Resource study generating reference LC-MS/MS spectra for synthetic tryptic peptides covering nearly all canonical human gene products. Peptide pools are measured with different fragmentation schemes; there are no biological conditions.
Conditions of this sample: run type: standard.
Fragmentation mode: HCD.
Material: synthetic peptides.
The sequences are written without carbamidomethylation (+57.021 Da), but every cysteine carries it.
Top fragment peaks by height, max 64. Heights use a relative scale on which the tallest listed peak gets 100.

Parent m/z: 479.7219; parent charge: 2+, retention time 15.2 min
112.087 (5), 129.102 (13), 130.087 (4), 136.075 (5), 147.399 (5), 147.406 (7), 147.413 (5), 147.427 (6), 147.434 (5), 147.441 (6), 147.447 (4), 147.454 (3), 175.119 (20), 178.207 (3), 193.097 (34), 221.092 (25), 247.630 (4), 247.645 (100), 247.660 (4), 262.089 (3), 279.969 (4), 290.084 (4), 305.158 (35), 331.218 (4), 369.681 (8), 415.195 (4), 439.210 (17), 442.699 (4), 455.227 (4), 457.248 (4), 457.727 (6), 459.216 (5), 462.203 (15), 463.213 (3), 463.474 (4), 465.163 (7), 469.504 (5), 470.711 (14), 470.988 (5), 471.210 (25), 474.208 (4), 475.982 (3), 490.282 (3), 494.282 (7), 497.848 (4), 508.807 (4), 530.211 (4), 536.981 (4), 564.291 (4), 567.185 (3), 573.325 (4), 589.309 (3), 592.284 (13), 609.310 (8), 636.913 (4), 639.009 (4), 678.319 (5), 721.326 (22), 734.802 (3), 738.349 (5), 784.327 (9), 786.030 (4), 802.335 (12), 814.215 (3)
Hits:
  GYEDYRR | 95%
Modifications: none
Chemical formula: C41H59N13O14
Share of listed intensity explained: 43%
Bonds covered: 5 of 6
Precursor neutral mass: 957.429 Da
Assigned peaks:
112.087 5 imm. R-NH3
129.102 13 n/a
130.087 4 n/a
136.075 5 imm. Y
147.399 5 n/a
147.406 7 n/a
147.413 5 n/a
147.427 6 n/a
147.434 5 n/a
147.441 6 n/a
147.447 4 n/a
147.454 3 n/a
175.119 20 y1
178.207 3 n/a
193.097 34 a2
221.092 25 b2
247.630 4 n/a
247.645 100 n/a
247.660 4 n/a
262.089 3 n/a
279.969 4 n/a
290.084 4 n/a
305.158 35 y4²⁺
331.218 4 y2
369.681 8 y5²⁺
415.195 4 n/a
439.210 17 n/a
442.699 4 y6-NH3²⁺
455.227 4 n/a
457.248 4 n/a
457.727 6 n/a
459.216 5 n/a
462.203 15 n/a
463.213 3 n/a
463.474 4 n/a
465.163 7 b4
469.504 5 n/a
470.711 14 parent-H2O²⁺
470.988 5 n/a
471.210 25 parent-NH3²⁺
474.208 4 n/a
475.982 3 n/a
490.282 3 n/a
494.282 7 y3
497.848 4 n/a
508.807 4 n/a
530.211 4 n/a
536.981 4 n/a
564.291 4 n/a
567.185 3 n/a
573.325 4 n/a
589.309 3 n/a
592.284 13 y4-NH3
609.310 8 y4
636.913 4 n/a
639.009 4 n/a
678.319 5 n/a
721.326 22 y5-NH3
734.802 3 n/a
738.349 5 y5
784.327 9 b6
786.030 4 n/a
802.335 12 n/a
814.215 3 n/a